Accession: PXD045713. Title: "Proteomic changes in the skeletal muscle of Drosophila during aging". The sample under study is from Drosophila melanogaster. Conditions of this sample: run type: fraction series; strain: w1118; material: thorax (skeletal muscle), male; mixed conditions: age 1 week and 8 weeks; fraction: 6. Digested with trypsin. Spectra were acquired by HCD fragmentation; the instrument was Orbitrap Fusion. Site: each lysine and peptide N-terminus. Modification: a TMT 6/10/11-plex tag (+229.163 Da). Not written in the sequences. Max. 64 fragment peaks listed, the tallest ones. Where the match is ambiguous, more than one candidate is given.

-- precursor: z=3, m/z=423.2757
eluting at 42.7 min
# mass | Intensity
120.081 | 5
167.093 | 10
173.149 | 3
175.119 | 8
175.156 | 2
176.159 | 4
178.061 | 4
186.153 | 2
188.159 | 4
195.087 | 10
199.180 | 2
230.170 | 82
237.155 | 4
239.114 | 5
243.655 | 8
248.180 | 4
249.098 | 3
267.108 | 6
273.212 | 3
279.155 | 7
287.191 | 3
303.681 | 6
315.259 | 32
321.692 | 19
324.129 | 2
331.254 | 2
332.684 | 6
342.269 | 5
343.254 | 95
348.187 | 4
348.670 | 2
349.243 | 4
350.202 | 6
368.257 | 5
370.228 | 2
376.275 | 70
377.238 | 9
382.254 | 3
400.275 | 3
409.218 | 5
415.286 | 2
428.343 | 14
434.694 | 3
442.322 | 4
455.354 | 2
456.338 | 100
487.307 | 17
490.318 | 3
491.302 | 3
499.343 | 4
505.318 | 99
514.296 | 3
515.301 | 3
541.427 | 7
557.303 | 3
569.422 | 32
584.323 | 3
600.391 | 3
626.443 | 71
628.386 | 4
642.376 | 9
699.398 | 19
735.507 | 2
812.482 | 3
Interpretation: LLLGHEK
Certainty: moderate
Not ruled out: IIIGHEK [very low]
I/L variants: identical fragment masses.
Fragment annotation under the best match:
456.338	b2
505.318	y2
343.254	b1
230.170	cleaved tag
626.443	b4
376.275	y1
569.422	b3
315.259	a1
321.692	y3^2
699.398	y4
487.307	y2-H2O
428.343	a2
167.093	int. GH-CO
195.087	int. GH
642.376	y3
541.427	a3
350.202	y4^2
267.108	int. HE
239.114	int. HE-CO
812.482	y5
249.098	int. HE-H2O
382.254	b5^2
324.129	int. GHE